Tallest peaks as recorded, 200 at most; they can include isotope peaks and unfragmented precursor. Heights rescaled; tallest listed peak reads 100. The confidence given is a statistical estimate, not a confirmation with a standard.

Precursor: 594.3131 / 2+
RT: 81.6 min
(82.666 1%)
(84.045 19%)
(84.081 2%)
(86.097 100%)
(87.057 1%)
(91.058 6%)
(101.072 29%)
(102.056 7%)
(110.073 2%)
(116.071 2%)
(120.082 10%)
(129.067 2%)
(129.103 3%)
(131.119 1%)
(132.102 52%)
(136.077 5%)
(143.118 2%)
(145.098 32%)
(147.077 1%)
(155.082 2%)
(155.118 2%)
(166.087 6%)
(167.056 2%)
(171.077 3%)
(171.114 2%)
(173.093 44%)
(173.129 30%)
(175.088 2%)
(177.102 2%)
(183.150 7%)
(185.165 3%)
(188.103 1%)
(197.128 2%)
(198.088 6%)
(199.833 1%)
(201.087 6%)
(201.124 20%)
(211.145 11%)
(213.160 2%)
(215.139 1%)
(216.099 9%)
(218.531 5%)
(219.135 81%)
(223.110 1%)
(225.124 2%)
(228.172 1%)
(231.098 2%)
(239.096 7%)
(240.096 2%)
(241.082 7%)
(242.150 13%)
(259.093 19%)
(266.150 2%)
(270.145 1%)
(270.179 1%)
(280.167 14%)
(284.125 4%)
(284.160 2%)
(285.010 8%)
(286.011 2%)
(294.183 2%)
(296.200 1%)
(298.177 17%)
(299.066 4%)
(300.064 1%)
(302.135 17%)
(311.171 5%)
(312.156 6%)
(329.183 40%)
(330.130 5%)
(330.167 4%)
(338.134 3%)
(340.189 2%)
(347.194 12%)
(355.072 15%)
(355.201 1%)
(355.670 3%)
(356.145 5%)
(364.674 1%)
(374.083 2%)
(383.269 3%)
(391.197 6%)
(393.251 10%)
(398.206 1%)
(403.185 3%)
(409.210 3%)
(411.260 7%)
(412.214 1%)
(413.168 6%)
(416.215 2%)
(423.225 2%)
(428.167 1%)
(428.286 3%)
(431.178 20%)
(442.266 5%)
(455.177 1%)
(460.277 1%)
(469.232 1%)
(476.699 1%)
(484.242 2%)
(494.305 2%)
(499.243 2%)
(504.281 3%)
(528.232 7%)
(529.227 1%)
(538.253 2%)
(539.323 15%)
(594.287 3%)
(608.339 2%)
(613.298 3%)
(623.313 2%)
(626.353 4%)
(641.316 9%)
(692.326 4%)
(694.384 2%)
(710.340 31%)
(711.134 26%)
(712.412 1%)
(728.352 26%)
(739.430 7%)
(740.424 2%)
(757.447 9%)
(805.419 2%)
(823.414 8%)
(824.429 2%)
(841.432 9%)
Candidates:
1) TAEEPLSIQSL, 0.99
Mods: none; Monoisotopic mass: 1186.6081 Da; Intensity explained: 74%; From protein: BBSome complex member BBS1 (BBS1, Q8NFJ9); Protein's organism: Homo sapiens; Precursor neutral mass: 1186.612 Da; Residues the ladder does not order: T1-A2
Annotated peaks: 132.102 -> y1 +L | 219.135 -> y2 +S | 347.194 -> y3 +Q | 460.277 -> y4 +I | 757.447 -> y7 +PLS | 173.093 -> b2 +TA | 302.135 -> b3 +E | 431.178 -> b4 +E | 528.232 -> b5 +P | 641.316 -> b6 +L | 728.352 -> b7 +S | 841.432 -> b8 +I | 201.124 -> y2-H2O | 329.183 -> y3-H2O | 330.167 -> y3-NH3 | 442.266 -> y4-H2O | 739.430 -> y7-H2O | 740.424 -> y7-NH3 | 155.082 -> b2-H2O | 284.125 -> b3-H2O | 413.168 -> b4-H2O | 710.340 -> b7-H2O | 145.098 -> a2 | 403.185 -> a4 | 183.150 -> internal PL-CO | 188.103 -> internal QS-CO | 198.088 -> internal QS-H2O | 201.087 -> internal AE | 211.145 -> internal PL | 216.099 -> internal QS | 231.098 -> internal EE-CO | 241.082 -> internal EE-H2O | 242.150 -> internal IQ | 259.093 -> internal EE | 280.167 -> internal PLS-H2O | 298.177 -> internal PLS | 330.130 -> internal AEE | 338.134 -> internal EEP-H2O | 340.189 -> internal EPL | 356.145 -> internal EEP | 411.260 -> internal PLSI | 416.215 -> internal SIQS | 469.232 -> internal EEPL | 539.323 -> internal PLSIQ | 626.353 -> internal PLSIQS | 84.045 -> imm(E-H2O) | 86.097 -> imm(L/I) | 101.072 -> imm(Q) | 102.056 -> imm(E)

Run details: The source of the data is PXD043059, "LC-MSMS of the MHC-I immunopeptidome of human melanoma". The biological source of the sample is Homo sapiens. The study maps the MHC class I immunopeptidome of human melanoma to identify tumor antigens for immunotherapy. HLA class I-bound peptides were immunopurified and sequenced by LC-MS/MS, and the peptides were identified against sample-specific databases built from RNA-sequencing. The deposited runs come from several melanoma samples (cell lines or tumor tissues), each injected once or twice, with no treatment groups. Sample conditions: extract: MHC class I immunoprecipitated peptides. The samples were not digested with a protease. MS/MS acquired on orbitrap.